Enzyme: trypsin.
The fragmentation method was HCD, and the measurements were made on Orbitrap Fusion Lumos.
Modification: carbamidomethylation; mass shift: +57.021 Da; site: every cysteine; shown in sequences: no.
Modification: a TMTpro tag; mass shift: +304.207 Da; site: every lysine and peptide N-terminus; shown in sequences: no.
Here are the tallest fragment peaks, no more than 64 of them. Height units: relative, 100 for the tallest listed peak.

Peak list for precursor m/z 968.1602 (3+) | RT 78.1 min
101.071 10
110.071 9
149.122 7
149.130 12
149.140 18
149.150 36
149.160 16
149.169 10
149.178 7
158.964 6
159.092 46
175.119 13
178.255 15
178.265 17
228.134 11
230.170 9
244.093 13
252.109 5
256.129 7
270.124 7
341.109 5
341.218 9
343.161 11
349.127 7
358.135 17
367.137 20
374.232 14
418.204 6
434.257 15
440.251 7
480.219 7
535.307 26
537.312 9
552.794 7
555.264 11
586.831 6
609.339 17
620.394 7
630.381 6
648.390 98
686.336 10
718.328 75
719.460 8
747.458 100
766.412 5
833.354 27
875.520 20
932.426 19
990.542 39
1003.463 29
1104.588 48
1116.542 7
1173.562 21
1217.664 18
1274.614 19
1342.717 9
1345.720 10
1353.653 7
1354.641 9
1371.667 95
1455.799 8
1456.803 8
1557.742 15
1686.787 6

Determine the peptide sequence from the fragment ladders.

The precursor has m/z 968.1602 and charge 3+, which gives a neutral mass of 2901.459 Da.

From the C-terminus, the y series, with water plus one proton (19.018) as its origin:
y1 175.119: +156.101 = R
y3 418.204: +243.085 = maybe D + Q, or E + N, or G + W; order not shown
y4 555.264: +137.060 = H
y5 718.328: +163.064 = Y
y6 833.354: +115.026 = D
y7 932.426: +99.072 = V
y8 1003.463: +71.037 = A
y9 1116.542: +113.079 = L/I
y10 1173.562: +57.020 = G
y11 1274.614: +101.052 = T
y12 1371.667: +97.053 = P
y13 1557.742: +186.075 = W
Last y ion to MH+: 1344.72 = an open gap

Take a proton (1.007) as the start and read the b series from the N-terminus:
b1 434.257: +433.250 = E with the terminal +304.21
b2 535.307: +101.050 = T
b3 648.390: +113.083 = L/I
b4 747.458: +99.068 = V
b5 875.520: +128.062 = Q
b6 990.542: +115.022 = D
b7 1104.588: +114.046 = N
b8 1217.664: +113.076 = L/I
b9 1345.720: +128.056 = Q

Reading, N- to C-terminus: ETLVQDNLQWPTGLAVDYH[243.085]R (unresolved stretches are given as masses). Leu and Ile weigh the same, so both are written L.

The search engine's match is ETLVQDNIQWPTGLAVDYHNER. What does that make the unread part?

Gap 243.085 -> NE (243.086)
Calculated mass 2901.458 Da; observed 2901.459 Da.

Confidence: 0.99
Annotation:
175.119,y1 +R
418.204,y3 +NE
555.264,y4 +H
718.328,y5 +Y
833.354,y6 +D
932.426,y7 +V
1003.463,y8 +A
1116.542,y9 +L
1173.562,y10 +G
1274.614,y11 +T
1371.667,y12 +P
686.336,y12^2
1557.742,y13 +W
434.257,b1 +E
535.307,b2 +T
648.390,b3 +L
747.458,b4 +V
875.520,b5 +Q
990.542,b6 +D
1104.588,b7 +N
1217.664,b8 +I
1345.720,b9 +Q
1353.653,y12-18
1354.641,y12-17
630.381,b3-18
620.394,a3
719.460,a4
228.134,internal VQ
244.093,internal QD
252.109,internal HN
256.129,internal PTG
341.218,internal LVQ
343.161,internal VQD
358.135,internal QDN
440.251,internal PTGLA
101.071,immonium Q
110.071,immonium H
159.092,immonium W